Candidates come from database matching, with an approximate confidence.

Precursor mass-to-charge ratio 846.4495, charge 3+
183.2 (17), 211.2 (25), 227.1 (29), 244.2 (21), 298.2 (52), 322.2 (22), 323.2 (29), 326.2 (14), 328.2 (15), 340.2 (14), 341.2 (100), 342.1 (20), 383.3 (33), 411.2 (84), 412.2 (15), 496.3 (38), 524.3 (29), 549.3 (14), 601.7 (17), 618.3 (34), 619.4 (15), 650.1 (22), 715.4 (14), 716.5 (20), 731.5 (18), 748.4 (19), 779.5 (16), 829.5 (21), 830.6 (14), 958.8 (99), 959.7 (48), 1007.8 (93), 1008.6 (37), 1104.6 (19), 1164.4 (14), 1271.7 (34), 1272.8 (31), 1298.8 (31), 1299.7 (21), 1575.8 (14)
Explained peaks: 244.2 y2 +PK, 341.2 y3 +P, 779.5 y7, 1104.6 y10 +PEV, 1298.8 y12 +PP, 650.1 y12 2+, 1007.8 y18 2+, 1164.4 y21 2+ +EAI, 211.2 b2 +LP, 340.2 b3 +E, 411.2 b4 +A, 524.3 b5 +I, 227.1 y2-NH3, 323.2 y3-H2O, 322.2 b3-H2O, 829.5 b8-NH3, 183.2 a2, 383.3 a4, 496.3 a5, 958.8 y18-H3PO4 2+ or y17 2+, 412.2 b4 isotope, 1299.7 y12 isotope
Possible sequences:
#1 LPEAIPPKPES[Phospho]PPPEVPEVLPPK: highly likely
Mods: phosphorylation on S11
Calculated monoisotopic mass: 2536.3230 Da
Precursor mass error: +1.4 ppm
Backbone bonds with an ion: 9 of 22
Protein: Isoform 12 of Titin (TTN, Q8WZ42-12)
Residues: 12219-12241
Observed mass: 2536.327 Da

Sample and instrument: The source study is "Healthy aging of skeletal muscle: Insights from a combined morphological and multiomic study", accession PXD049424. Source species: Homo sapiens. Sample details: material: skeletal muscle biopsy; clinical group: healthy (no neuromuscular disorder); extract: whole tissue protein lysate, tryptic digest. Enzymatic digestion was performed using trypsin. Spectra were recorded on Orbitrap Fusion Lumos using HCD fragmentation. Low-resolution MS/MS; allow 0.5 m/z on fragment masses.